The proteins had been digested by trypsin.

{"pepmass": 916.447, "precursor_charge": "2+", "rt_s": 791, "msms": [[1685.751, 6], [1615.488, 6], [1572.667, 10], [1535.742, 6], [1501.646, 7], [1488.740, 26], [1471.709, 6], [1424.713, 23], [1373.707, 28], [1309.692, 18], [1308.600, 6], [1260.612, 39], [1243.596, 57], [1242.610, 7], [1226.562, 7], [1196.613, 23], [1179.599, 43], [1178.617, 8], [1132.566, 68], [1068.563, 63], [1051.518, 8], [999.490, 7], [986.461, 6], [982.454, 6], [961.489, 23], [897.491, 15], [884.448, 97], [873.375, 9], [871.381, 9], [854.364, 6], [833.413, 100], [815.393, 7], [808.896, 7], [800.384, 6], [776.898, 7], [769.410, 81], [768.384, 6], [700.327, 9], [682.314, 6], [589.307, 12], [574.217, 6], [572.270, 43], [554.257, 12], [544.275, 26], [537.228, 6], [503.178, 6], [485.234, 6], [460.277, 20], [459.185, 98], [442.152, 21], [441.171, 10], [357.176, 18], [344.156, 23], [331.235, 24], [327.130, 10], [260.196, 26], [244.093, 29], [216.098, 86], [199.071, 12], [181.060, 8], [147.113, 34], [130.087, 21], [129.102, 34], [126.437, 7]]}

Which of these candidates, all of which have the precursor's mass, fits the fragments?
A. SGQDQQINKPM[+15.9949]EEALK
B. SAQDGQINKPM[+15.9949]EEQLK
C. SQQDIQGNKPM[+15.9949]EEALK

C, SQQDIQGNKPM[+15.9949]EEALK.

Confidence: secure
Ion assignments: 833.41 = y7+, 459.19 = b4+, 884.45 = prec-CH4SO++, 216.10 = b2+, 769.41 = y7-CH4SO+, 1132.57 = y10+, 1068.56 = y10-CH4SO+, 1243.60 = b11+, 572.27 = b5+, 1260.61 = y11+, 147.11 = y1+, 129.10 = y1-H2O+, 244.09 = QD internal, 1373.71 = y12+, 1488.74 = y13+, 260.20 = y2+, 544.28 = a5+, 331.24 = y3+, 344.16 = b3+, 961.49 = y8+, 442.15 = b4-NH3+, 130.09 = y1-NH3+, 460.28 = y4+, 357.18 = QDI internal, 199.07 = b2-NH3+, 554.26 = b5-H2O+, 327.13 = b3-NH3+, 441.17 = b4-H2O+, 1572.67 = b14+, 871.38 = b8+, 700.33 = b6+, 1501.65 = b13+, 808.90 = y14++, 776.90 = y14-CH4SO++, 1226.56 = b11-NH3+, 1242.61 = y11-H2O+, 815.39 = y7-H2O+, 999.49 = b9+, 1471.71 = y13-NH3+, 485.23 = QQDI internal, 503.18 = PM[+15.9949]EE internal, 1685.75 = b15+, 854.36 = b8-NH3+, 982.45 = b9-NH3+, 682.31 = b6-H2O+, 574.22 = PM[+15.9949]EEA internal, 800.38 = y14-NH3++